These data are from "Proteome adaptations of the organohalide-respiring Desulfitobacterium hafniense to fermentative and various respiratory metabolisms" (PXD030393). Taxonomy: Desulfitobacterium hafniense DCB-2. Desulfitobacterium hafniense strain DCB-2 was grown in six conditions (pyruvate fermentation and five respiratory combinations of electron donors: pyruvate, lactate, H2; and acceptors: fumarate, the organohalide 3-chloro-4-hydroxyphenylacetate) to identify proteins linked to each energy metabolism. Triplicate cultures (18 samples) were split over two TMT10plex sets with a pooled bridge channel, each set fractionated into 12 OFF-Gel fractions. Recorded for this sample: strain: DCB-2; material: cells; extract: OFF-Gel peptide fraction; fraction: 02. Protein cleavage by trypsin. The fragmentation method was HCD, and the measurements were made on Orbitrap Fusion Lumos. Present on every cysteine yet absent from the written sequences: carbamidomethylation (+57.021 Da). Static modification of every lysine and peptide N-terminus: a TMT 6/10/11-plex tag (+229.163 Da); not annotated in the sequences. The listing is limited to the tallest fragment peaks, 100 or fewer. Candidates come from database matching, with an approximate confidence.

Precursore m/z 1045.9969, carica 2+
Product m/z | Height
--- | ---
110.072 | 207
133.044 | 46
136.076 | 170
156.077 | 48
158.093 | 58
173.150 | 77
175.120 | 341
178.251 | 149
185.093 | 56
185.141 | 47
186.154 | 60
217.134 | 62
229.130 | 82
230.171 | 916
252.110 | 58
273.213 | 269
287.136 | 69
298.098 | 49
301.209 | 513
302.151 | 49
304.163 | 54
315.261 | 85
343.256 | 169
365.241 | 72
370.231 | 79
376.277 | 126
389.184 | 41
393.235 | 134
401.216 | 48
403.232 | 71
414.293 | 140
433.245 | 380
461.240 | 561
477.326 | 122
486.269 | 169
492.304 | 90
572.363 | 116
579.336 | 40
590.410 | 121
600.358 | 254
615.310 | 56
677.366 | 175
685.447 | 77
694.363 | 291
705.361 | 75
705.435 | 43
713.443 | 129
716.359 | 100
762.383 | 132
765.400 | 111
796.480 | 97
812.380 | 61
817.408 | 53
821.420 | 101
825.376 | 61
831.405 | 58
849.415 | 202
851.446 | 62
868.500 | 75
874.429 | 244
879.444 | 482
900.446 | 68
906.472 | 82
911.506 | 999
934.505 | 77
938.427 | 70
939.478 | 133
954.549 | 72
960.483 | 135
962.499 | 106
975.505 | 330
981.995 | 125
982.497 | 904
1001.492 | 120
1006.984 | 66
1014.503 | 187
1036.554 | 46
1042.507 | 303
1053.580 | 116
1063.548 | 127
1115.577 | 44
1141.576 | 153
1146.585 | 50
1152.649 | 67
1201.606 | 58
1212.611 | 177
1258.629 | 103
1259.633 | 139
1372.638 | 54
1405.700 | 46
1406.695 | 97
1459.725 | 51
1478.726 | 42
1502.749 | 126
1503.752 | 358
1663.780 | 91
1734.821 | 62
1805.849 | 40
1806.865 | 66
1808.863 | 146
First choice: ACPFGSITM[Oxidation]TTEM[Oxidation]VER (prob. 99%)
Mods: oxidation on M9 and oxidation on M13; Share of listed intensity explained: 33%; Backbone bonds with an ion: 10 of 15; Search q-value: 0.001; Source protein: 4Fe-4S ferredoxin iron-sulfur binding domain protein (Dhaf_3791, B8FRP7); Location: 103-118; Order not shown by the fragments: P3-F4, M9-M13
Fragment assignments:
immonium C(cam) 133.044
y1-NH3 158.093
y1 175.120
intact tag 230.171
a1 273.213
y2-NH3 287.136
b1 301.209
int(PFG) 302.151
y2 304.163
int(PFGS) 389.184
y3 403.232
a2 433.245
b2 461.240
y4-CH4SO 486.269
y5-CH4SO 615.310
a4 677.366
b4 705.361
y6-CH4SO 716.359
b5 762.383
y7-CH4SO 817.408
a6 821.420
b6-H2O 831.405
b6 849.415
a7 934.505
b7 962.499
b8 1063.548
b9-CH4SO 1146.585